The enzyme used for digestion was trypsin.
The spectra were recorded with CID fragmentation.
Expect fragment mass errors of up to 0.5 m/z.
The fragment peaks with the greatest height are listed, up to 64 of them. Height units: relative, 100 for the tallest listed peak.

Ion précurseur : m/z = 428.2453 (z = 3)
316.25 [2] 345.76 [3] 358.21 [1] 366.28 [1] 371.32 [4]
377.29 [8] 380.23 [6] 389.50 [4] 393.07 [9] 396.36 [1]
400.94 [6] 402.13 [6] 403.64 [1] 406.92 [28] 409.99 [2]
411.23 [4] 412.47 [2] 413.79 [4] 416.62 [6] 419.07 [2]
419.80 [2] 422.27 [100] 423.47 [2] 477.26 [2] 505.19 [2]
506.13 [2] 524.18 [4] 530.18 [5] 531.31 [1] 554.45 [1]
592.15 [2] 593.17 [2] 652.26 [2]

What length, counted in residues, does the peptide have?
It has 8 residues.

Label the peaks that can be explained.
411.23 y3 +HVR, 524.18 y4 +I, 377.29 y6 2+ +TQ, 393.07 b1 +[TMT6plex]-Y, 530.18 b2 +H, 380.23 b4 2+ +TQ, 422.27 parent-H2O 3+, 531.31 b2 iso1

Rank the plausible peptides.
[TMT6plex]-YHTQIHVR
Confidence: confident, 99%
Also possible: none

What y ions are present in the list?
y3, y4 and y6.

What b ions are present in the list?
b1, b2 and b4.